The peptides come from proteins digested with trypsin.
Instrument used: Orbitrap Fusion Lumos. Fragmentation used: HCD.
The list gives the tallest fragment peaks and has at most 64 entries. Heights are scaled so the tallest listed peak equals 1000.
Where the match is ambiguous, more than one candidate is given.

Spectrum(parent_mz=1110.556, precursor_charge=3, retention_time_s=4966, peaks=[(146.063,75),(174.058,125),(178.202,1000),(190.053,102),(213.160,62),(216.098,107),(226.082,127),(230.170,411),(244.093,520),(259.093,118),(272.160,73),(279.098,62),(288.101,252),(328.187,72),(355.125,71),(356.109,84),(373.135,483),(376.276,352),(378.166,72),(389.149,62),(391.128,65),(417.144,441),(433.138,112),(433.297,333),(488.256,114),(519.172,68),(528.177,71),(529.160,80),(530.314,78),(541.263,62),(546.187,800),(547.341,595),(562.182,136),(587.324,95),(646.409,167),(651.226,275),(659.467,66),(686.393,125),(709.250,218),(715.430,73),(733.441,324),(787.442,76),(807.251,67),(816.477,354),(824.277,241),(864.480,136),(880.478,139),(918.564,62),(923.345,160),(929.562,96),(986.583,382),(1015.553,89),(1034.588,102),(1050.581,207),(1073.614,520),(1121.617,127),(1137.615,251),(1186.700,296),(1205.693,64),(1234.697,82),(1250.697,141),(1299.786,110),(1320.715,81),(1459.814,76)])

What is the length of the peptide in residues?
Length: 28 residues.

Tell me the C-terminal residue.
K (lysine).

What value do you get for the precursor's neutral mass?
By the relation M = (m/z − 1.00728) × 3, M is 3328.646 Da.

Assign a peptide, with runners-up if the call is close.
1) [Acetyl]-MNEEYDVIVLGTGLTEC[Carbamidomethyl]ILSGIM[Oxidation]SVNGK[TMT6plex], 99%

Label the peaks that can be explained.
[(546.187, "b4"), (547.341, "y3"), (1073.614, "y9-CH4SO"), (244.093, "internal NE"), (373.135, "internal NEE"), (417.144, "b3"), (230.170, "cleaved tag"), (986.583, "y8-CH4SO"), (816.477, "y6-CH4SO"), (376.276, "y1"), (433.297, "y2"), (733.441, "y5"), (1186.700, "y10-CH4SO"), (288.101, "b2"), (1137.615, "y9"), (824.277, "b6"), (709.250, "b5"), (1050.581, "y8"), (646.409, "y4"), (923.345, "b7"), (1250.697, "y10"), (880.478, "y6"), (226.082, "internal NE-H2O"), (174.058, "b1"), (259.093, "internal EE"), (1299.786, "y11-CH4SO"), (216.098, "internal GTG"), (929.562, "y7-CH4SO"), (529.160, "b4-NH3"), (530.314, "y3-NH3"), (1459.814, "y12-CH4SO"), (146.063, "a1"), (272.160, "internal LGT"), (715.430, "y5-H2O"), (378.166, "internal YDV"), (328.187, "internal DVI"), (528.177, "b4-H2O"), (355.125, "internal NEE-H2O"), (807.251, "b6-NH3"), (391.128, "internal TEC[Carbamidomethyl]"), (389.149, "a3"), (213.160, "internal VI"), (279.098, "internal YD")]